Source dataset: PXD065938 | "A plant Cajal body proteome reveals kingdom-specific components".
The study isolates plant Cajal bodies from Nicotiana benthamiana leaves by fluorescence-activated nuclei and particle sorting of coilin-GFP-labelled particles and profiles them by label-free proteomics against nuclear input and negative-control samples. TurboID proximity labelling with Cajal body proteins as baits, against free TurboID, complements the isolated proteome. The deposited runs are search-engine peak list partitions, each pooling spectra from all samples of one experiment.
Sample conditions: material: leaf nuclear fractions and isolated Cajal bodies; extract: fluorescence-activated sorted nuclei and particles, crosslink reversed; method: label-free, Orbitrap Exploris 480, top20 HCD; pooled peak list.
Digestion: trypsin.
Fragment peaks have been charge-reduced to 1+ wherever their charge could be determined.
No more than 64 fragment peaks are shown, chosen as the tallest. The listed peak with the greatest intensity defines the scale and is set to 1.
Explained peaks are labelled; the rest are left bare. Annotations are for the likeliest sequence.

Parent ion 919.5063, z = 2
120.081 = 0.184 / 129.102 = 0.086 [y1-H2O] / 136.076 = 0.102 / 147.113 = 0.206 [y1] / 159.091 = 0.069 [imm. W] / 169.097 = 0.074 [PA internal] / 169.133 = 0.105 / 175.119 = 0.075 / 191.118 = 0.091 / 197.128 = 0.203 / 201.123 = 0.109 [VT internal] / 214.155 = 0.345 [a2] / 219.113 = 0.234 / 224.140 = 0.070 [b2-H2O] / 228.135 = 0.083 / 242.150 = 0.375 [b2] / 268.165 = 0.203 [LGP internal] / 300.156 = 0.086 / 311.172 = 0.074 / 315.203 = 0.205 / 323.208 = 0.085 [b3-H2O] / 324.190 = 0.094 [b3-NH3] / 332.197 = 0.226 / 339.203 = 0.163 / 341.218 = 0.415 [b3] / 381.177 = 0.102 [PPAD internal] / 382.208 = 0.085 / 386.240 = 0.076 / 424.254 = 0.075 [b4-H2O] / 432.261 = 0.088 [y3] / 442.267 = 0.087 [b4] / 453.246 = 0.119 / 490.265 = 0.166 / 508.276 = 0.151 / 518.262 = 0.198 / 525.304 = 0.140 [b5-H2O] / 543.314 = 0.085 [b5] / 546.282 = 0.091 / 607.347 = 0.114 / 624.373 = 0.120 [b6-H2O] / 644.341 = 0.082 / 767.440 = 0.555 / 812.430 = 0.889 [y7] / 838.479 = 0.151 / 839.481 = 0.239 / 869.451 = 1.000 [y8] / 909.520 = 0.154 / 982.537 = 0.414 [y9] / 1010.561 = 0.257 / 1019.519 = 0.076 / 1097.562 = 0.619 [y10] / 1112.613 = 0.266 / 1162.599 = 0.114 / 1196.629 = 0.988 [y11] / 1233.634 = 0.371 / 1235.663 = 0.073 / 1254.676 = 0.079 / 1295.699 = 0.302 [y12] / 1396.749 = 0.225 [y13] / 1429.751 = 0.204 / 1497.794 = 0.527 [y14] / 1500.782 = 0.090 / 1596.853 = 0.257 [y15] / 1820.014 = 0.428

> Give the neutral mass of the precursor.
A neutral mass of 1836.998 Da follows from (m/z − 1.00728) × 2.

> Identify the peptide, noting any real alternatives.
QLVTTVVDLGPPADWVK (almost certain)

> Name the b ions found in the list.
b2, b3, b4 and b5.

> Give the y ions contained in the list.
y1, y3, y7, y8, y9, y10, y11, y12, y13, y14 and y15.